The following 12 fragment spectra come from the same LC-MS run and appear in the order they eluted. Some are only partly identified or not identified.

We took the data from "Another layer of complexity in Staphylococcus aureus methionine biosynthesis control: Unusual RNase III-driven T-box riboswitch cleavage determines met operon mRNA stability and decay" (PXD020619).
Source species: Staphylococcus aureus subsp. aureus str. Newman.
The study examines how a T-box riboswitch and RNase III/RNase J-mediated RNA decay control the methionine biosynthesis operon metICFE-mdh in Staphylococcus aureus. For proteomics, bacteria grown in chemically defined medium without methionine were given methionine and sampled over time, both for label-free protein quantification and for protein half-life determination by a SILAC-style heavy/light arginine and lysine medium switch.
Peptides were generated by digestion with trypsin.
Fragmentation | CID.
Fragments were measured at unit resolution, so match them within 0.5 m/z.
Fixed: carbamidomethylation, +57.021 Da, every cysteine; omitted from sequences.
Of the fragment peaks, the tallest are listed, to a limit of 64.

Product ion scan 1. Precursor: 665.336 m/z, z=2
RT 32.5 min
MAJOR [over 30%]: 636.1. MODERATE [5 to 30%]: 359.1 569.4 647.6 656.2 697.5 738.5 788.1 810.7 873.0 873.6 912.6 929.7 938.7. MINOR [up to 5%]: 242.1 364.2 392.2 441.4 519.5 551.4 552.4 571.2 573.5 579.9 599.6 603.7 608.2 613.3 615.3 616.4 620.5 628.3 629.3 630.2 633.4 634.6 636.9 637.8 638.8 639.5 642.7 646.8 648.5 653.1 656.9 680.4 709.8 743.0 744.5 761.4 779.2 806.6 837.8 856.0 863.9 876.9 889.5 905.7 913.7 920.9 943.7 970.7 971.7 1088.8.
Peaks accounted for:
m/z 441.4: y4
m/z 569.4: y5
m/z 697.5: y6
m/z 810.7: y7
m/z 938.7: y8
m/z 633.4: b6
m/z 889.5: b8
m/z 1088.8: b10
m/z 616.4: b6-NH3
m/z 656.2: p-H2O 2+
Possible peptides:
#1 NGGYQIQQAQSK(+8.01) - 0.99
Bonds covered: 6 of 11
From protein: DeoR family regulatory protein (NWMN_2213, A0A0H3KA23)
Order not shown by the fragments: N1-Y4, A9-Q10, S11-K12

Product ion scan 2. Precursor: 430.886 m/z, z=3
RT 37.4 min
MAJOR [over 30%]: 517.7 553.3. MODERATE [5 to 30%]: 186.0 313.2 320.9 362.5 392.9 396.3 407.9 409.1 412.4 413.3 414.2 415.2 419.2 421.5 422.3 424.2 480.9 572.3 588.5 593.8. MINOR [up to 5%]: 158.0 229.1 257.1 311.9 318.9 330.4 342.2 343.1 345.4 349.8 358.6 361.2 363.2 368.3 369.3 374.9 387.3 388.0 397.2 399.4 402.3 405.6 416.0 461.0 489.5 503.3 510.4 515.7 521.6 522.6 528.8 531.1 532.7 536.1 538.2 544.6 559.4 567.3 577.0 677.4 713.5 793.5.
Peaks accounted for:
m/z 313.2: y2
m/z 517.7: y9 2+
m/z 553.3: y10 2+
m/z 588.5: y11 2+
m/z 186.0: b2
m/z 257.1: b3
Possible peptides:
#1 NAAGEIIHGDQR(+10.01) - 0.99
Bonds covered: 4 of 11
From protein: PTS system glucose-specific EIICBA component (ptsG, A6QDH3)
Order not shown by the fragments: G4-D10, Q11-R12

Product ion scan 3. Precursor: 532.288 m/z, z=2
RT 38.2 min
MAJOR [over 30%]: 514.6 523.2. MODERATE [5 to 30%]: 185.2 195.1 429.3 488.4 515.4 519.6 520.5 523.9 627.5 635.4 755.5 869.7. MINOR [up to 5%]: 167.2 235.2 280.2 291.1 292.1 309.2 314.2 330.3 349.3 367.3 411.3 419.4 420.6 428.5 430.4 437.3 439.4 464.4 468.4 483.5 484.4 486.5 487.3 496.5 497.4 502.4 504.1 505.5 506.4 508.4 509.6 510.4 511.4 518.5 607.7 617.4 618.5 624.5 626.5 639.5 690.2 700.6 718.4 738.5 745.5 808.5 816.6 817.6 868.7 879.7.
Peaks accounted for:
m/z 185.2: y1
m/z 429.3: y3
m/z 627.5: y5
m/z 755.5: y6
m/z 869.7: y7
m/z 195.1: b2
m/z 309.2: b3
m/z 437.3: b4
m/z 635.4: b6
m/z 411.3: y3-H2O
m/z 510.4: y4-H2O
m/z 291.1: b3-H2O
m/z 617.4: b6-H2O
m/z 618.5: b6-NH3
m/z 523.2: p-H2O 2+
m/z 430.4: y3 isotope
Possible peptides:
#1 GHNQVVPFR(+10.01) - 0.99
Bonds covered: 5 of 8
From protein: Lipoteichoic acid synthase (ltaS, Q99VQ4)
Order not shown by the fragments: G1-H2, P7-F8

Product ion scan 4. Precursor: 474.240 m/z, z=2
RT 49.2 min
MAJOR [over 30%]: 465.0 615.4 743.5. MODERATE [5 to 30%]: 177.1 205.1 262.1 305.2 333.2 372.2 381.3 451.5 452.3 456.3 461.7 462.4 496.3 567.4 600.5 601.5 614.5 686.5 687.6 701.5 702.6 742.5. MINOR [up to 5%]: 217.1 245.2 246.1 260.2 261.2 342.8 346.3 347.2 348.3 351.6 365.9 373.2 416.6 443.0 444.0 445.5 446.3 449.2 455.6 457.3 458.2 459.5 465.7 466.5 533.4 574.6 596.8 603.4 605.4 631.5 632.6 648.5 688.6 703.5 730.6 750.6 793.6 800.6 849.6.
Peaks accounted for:
m/z 381.3: y3
m/z 452.3: y4
m/z 615.4: y5
m/z 686.5: y6
m/z 743.5: y7
m/z 205.1: b2
m/z 262.1: b3
m/z 333.2: b4
m/z 496.3: b5
m/z 567.4: b6
m/z 793.6: b8
m/z 177.1: a2
m/z 305.2: a4
m/z 465.0: p-H2O 2+
Possible peptides:
#1 GFGAYAPEK(+8.01) - 0.99
Bonds covered: 6 of 8
From protein: Beta-ketoacyl-[acyl-carrier-protein] synthase III (fabH, A6QFJ3)
Order not shown by the fragments: G1-F2, P7-E8

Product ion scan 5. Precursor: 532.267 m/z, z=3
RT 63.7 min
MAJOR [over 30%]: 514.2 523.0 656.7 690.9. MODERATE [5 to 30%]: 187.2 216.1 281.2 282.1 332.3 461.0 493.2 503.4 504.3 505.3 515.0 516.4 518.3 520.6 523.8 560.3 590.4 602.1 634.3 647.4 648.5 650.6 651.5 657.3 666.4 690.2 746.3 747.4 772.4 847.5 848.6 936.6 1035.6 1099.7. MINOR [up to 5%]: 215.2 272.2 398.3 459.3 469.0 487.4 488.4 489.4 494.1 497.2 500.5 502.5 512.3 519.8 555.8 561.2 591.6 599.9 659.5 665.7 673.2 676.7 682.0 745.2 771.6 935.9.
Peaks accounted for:
m/z 282.1: y2
m/z 560.3: y4
m/z 659.5: y5
m/z 520.6: y8 2+
m/z 634.3: y10 2+
m/z 690.9: y11 2+
m/z 461.0: y11 3+
m/z 215.2: b2
m/z 936.6: b8
m/z 469.0: b8 2+
m/z 1035.6: b9
m/z 518.3: b9 2+
m/z 599.9: b10 2+
m/z 657.3: b11 2+
m/z 187.2: a2
m/z 561.2: y4 isotope
Possible peptides:
#1 DVLNNDK(+8.01)EVYDPR(+10.01) - 0.99
Bonds covered: 7 of 12
From protein: Fructose-bisphosphate aldolase (fba, P67477)
Order not shown by the fragments: D1-V2, D6-E8, P12-R13

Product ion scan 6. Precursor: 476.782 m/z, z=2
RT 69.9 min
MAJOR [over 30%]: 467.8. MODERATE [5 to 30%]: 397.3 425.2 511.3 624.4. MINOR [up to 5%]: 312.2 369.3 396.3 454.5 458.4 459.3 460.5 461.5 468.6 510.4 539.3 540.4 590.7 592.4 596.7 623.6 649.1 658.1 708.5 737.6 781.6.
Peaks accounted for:
m/z 396.3: y3
m/z 511.3: y4
m/z 624.4: y5
m/z 737.6: y6
m/z 425.2: b4-NH3
m/z 781.6: b7-NH3
m/z 467.8: p-H2O 2+
Possible peptides:
#1 QSIIDQIK(+8.01) - 0.99
Bonds covered: 4 of 7
From protein: Alkyl hydroperoxide reductase subunit F (ahpF, P66012)
Order not shown by the fragments: Q1-S2, Q6-K8

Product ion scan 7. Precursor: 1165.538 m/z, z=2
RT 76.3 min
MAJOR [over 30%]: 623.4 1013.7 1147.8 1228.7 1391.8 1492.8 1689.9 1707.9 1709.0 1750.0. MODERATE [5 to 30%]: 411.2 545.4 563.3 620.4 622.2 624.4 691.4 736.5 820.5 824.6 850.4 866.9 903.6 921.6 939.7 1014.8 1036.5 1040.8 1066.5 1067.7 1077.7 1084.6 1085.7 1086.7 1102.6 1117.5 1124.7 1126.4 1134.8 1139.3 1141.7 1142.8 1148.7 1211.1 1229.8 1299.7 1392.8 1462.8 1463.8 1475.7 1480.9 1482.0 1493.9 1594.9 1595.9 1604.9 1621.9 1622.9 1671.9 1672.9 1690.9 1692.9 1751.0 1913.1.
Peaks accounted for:
m/z 411.2: y4
m/z 623.4: y6
m/z 736.5: y7
m/z 850.4: y8
m/z 1013.7: y9
m/z 1141.7: y10
m/z 1228.7: y11
m/z 1391.8: y12
m/z 1492.8: y13
m/z 1621.9: y14
m/z 1692.9: y15
m/z 1750.0: y16
m/z 1913.1: y17
m/z 939.7: b10
m/z 1102.6: b11
m/z 1594.9: b15
m/z 1707.9: b16
m/z 1124.7: y10-NH3
m/z 1475.7: y13-NH3
m/z 1604.9: y14-NH3
m/z 1077.7: y20-H2O 2+
m/z 563.3: b6-H2O
m/z 620.4: b7-H2O
m/z 691.4: b8-H2O
m/z 820.5: b9-H2O
m/z 921.6: b10-H2O
m/z 1084.6: b11-H2O
m/z 1299.7: b13-H2O
m/z 1462.8: b14-H2O
m/z 1689.9: b16-H2O
m/z 624.4: y6 isotope
m/z 1014.8: y9 isotope
m/z 1085.7: b11-H2O isotope
m/z 1142.8: y10 isotope
m/z 1229.8: y11 isotope
m/z 1392.8: y12 isotope
m/z 1493.9: y13 isotope
m/z 1595.9: b15 isotope
m/z 1622.9: y14 isotope
m/z 1709.0: b16 isotope
m/z 1751.0: y16 isotope
Possible peptides:
#1 TGTGTYGAETYSQYNLPDNAAK(+8.01) - 0.99
Bonds covered: 13 of 21
From protein: Penicillin binding protein 2 (pbpB, A0A0H3KCS5)
Order not shown by the fragments: T1-T5, P17-D18, N19-K22

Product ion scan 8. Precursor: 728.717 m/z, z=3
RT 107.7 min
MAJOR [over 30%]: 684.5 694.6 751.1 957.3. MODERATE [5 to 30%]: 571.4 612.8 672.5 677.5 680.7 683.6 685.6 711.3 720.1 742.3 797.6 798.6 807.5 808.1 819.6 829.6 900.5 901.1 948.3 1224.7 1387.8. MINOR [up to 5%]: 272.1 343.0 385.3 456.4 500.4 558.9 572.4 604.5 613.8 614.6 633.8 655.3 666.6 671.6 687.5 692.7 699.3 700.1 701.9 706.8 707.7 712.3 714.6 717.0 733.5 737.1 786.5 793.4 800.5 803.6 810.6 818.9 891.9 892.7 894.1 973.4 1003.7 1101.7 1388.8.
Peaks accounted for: nothing assigned
Possible peptides: unknown

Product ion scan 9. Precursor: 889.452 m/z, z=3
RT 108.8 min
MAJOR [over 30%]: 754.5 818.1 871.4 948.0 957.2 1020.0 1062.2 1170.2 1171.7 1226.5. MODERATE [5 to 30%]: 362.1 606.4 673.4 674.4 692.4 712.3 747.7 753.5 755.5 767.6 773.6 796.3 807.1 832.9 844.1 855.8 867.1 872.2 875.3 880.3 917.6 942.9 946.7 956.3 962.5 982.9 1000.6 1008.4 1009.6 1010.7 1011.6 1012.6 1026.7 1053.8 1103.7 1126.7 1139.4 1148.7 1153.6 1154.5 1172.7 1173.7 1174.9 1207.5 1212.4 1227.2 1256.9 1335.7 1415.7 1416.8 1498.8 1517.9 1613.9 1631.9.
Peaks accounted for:
m/z 754.5: y7
m/z 917.6: y8
m/z 1053.8: y9
m/z 1026.7: y16 2+
m/z 1062.2: y17 2+
m/z 1126.7: y18 2+
m/z 1170.2: y19 2+
m/z 1226.5: y20 2+
m/z 1335.7: b11
m/z 1498.8: b12
m/z 1613.9: b13
m/z 957.2: b15 2+
m/z 1171.7: b19 2+
m/z 1256.9: b21 2+
m/z 948.0: b15-H2O 2+
m/z 1212.4: b20-H2O 2+
m/z 755.5: y7 isotope
Possible peptides:
#1 TLLSEAEFR(+10.01)DYYDK(+8.01)YPGQFVAK(+8.01) - 0.99
Bonds covered: 12 of 21
Order not shown by the fragments: T1-L2, E7-Y11, P16-F19, V20-A21

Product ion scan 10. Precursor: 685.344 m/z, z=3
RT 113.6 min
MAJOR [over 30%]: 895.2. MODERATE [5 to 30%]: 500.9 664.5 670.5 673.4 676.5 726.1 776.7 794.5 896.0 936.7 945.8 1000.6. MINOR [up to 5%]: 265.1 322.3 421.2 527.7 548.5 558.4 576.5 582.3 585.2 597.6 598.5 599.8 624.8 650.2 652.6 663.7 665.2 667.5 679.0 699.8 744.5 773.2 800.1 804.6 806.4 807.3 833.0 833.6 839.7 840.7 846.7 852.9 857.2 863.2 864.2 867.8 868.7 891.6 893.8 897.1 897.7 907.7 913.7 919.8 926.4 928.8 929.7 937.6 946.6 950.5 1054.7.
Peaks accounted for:
m/z 804.6: y7
m/z 1000.6: y9
m/z 500.9: y9 2+
m/z 891.6: b8
m/z 1054.7: b9
m/z 950.5: b17 2+
m/z 673.4: y6-H2O or b12-H2O 2+
Possible peptides:
#1 QATTNVEFYPVLCGTAFK(+8.01) - 0.55

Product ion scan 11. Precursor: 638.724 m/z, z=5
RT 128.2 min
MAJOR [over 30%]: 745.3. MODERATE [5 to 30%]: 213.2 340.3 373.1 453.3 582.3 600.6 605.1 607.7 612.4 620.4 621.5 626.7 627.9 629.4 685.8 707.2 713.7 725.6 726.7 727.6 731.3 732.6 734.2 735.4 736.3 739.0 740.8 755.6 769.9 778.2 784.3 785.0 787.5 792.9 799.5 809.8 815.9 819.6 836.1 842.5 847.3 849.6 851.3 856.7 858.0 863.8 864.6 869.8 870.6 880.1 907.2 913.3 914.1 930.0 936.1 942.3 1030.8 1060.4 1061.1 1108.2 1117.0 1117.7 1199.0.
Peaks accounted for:
m/z 340.3: y3
m/z 453.3: y4
m/z 582.3: y5
m/z 745.3: y6
m/z 373.1: y6 2+
m/z 612.4: y10 2+
m/z 685.8: y11 2+
m/z 880.1: y14 2+
m/z 819.6: y20 3+
m/z 858.0: y21 3+
m/z 936.1: y23 3+
m/z 213.2: b2
m/z 734.2: b7
m/z 842.5: b15 2+
m/z 778.2: b20 3+
m/z 815.9: b21 3+
m/z 913.3: b23 3+
Possible peptides:
#1 IVATSFDEIFDGK(+8.01)DHK(+8.01)FDYSLYELANK(+8.01) - 0.99
Bonds covered: 13 of 26
From protein: ATP-dependent 6-phosphofructokinase (pfkA, A6QHN3)
Order not shown by the fragments: I1-V2, A3-T4, S5-F6, E8-K13, D14-H15, D18-S20, A25-K27

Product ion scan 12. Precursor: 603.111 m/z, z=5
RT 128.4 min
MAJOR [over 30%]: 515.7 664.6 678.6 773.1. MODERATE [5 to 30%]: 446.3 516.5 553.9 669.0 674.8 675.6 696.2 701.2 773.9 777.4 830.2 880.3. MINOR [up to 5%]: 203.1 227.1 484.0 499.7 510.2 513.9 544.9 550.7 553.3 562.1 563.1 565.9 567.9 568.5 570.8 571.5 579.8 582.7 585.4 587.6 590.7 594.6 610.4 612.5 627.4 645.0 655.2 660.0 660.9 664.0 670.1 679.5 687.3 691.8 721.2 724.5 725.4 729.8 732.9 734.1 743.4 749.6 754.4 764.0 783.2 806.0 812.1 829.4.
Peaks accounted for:
m/z 674.8: y12 2+
m/z 724.5: y13 2+
m/z 773.1: y14 2+
m/z 515.7: y14 3+
m/z 669.0: b12-H2O 2+
Possible peptides:
#1 MVEGLMHDLNITIPVAIHLDHGSSFEK(+8.01) - 0.90
Bonds covered: 3 of 26
From protein: Fructose-bisphosphate aldolase (fba, P67477)
Order not shown by the fragments: M1-I13, A16-K27